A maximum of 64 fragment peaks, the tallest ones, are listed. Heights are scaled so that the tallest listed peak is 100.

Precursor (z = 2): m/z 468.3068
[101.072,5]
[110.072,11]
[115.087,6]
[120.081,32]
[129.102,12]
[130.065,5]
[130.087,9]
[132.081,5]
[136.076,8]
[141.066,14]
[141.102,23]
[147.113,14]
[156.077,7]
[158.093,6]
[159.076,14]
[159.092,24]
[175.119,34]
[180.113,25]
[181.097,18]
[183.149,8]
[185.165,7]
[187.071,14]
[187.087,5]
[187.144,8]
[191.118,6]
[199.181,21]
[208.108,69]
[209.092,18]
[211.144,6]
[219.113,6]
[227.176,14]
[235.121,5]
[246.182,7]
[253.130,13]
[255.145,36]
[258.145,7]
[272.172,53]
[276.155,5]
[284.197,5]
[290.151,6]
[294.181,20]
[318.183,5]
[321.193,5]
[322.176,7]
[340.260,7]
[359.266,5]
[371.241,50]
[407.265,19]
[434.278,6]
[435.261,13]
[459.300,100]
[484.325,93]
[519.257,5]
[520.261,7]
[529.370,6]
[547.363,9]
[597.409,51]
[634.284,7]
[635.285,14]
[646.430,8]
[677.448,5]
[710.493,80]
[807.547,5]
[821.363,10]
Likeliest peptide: QPLLLVPR (near certain)
Modified residues: none
Formula: C44H78N12O10
Precursor mass error: +2.8 ppm
Cleavages seen: 7 of 7
Measured neutral mass: 934.599 Da
Stretches of unproven order: none
Identified fragments: y1 175.119, y2 272.172, y3 371.241, y4 484.325, y5 597.409, y6 710.493, y7 807.547, y1-NH3 158.093, y2-NH3 255.145, b2-H2O 208.108, b2-NH3 209.092, b3-H2O 321.193, b3-NH3 322.176, b4-H2O 434.278, b4-NH3 435.261, b5-H2O 547.363, b6-H2O 646.430, a1 101.072, parent-H2O++ 459.300, PL-CO internal 183.149, LL-CO internal 199.181, PL internal 211.144, LL internal 227.176, LLL internal 340.260

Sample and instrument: Digested with trypsin. MS used: Q Exactive.